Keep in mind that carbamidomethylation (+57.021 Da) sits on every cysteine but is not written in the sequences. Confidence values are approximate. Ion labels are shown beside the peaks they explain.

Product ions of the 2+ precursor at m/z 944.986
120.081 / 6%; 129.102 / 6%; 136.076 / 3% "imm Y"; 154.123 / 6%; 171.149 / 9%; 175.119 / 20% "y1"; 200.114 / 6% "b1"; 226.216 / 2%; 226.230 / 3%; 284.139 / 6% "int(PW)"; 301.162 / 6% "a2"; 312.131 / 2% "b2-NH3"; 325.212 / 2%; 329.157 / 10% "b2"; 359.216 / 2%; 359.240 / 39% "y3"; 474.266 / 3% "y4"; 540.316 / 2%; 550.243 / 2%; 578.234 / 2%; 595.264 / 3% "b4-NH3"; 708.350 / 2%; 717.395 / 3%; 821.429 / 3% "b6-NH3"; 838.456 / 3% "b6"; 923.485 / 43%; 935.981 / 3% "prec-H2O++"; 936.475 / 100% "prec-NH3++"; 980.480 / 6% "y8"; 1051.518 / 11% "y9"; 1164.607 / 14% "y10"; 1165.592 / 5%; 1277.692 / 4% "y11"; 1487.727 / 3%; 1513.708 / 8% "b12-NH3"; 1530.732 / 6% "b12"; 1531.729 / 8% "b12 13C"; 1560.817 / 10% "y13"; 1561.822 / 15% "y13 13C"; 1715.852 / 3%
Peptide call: (+43.01)-REPWLLASQYQDAIR (probable)
Modifications: carbamylation on the N-terminus
Molecular formula: C84H129N25O25
Monoisotopic mass: 1887.9591 Da
Intensity explained: 74%
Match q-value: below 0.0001
Species: Mus musculus
Order taken from the database: P3-W4, S8-Q11, A13-I14

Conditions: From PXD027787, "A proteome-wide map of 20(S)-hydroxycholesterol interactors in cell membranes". Taxon: Mus musculus. Sample conditions: strain: NIH3T3; material: cell lysate; extract: biotinylated 20(S)-hydroxycholesterol probe pulldown. Proteins were cut into peptides with trypsin. Precursor fragmentation: HCD.